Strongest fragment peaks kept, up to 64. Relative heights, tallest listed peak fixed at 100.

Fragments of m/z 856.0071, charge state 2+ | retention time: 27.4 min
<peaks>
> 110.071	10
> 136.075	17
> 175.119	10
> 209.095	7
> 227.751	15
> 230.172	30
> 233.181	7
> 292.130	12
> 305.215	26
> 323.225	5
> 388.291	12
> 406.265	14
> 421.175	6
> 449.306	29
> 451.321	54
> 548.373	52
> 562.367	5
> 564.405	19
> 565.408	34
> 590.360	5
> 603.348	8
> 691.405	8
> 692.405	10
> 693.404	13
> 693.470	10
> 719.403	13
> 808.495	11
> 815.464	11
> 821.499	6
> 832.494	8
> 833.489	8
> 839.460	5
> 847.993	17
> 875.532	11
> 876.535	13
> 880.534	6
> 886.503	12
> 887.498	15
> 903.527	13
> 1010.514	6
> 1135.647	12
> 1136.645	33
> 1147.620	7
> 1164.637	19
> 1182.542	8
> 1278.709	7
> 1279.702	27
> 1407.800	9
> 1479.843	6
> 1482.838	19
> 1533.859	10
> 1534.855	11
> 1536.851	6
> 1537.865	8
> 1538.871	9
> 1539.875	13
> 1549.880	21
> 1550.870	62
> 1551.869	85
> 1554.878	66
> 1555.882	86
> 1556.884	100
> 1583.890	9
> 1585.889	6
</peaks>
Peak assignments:
451.321: y1+
548.373: y2+
305.215: tag ion
136.075: imm Y
903.527: b5+
719.403: b3+
886.503: b5-NH3+
808.495: y4+
815.464: b4-NH3+
875.532: a5+
832.494: b4+
691.405: a3+
590.360: b2+
562.367: a2+
Suggested sequence: (tmtpro)-REELAPYPK(tmtpro), 99%
Matched intensity: 20%
Bonds covered: 6 of 8
Measured neutral mass: 1710.000 Da
Residues whose order the peaks leave open: R1-E2, P6-Y7

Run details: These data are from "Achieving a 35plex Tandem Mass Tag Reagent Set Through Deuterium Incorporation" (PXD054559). organism=Homo sapiens. Recorded for this sample: material: cells. Digestion protease: trypsin. The peptide ions were fragmented by HCD.